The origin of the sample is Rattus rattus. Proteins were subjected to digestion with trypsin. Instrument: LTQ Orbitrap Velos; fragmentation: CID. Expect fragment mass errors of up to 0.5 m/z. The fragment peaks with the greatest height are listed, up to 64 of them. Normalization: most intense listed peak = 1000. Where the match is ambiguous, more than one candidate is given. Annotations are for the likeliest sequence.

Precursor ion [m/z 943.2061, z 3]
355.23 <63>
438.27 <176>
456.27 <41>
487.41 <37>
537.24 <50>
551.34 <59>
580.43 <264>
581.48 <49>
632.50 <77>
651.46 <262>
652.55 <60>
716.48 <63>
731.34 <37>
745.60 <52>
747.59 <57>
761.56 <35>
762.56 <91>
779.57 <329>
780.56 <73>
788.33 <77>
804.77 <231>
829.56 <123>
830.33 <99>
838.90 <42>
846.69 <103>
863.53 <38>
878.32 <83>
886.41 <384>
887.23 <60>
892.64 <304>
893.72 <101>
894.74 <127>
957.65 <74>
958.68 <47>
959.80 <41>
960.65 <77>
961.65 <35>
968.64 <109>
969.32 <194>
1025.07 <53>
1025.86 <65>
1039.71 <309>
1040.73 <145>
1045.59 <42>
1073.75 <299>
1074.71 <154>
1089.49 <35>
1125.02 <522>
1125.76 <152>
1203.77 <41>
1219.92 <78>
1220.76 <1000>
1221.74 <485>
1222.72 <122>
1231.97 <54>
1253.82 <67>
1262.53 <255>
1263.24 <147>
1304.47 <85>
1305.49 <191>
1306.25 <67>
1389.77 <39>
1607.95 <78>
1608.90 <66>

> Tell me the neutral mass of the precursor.
M = (m/z − 1.00728) × 3 = 2826.596 Da.

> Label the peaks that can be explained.
580.43	y2 +K(itraq8)E
651.46	y3 +A
779.57	y4 +Q
892.64	y5 +L
1039.71	y6 +F
1253.82	y8 +TL
1607.95	y11 +PQE
804.77	y11 2+
878.32	y12 2+ +F
747.59	b4
846.69	b5 +V
960.65	b6 +N
1073.75	b7 +L
1220.76	b8 +F
968.64	b14 2+
1125.02	b17 2+ +LQA
761.56	y4-H2O
762.56	y4-NH3
487.41	b2-H2O
1203.77	b8-NH3
886.41	b13-H2O 2+
829.56	b12-H2O 2+ or b5-NH3
581.48	y2 iso1
652.55	y3 iso1
780.56	y4 iso1
893.72	y5 iso1
961.65	b6 iso1
1040.73	y6 iso1
1074.71	b7 iso1
1221.74	b8 iso1
1608.90	y11 iso1

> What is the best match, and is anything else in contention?
(itraq8)-SLLEVNLFPQETLFLQAK(itraq8)E
Confidence: very strong

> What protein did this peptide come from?
FAS-associated factor 1 (Faf1, A6JYZ8, Rattus norvegicus), residues 631 to 649.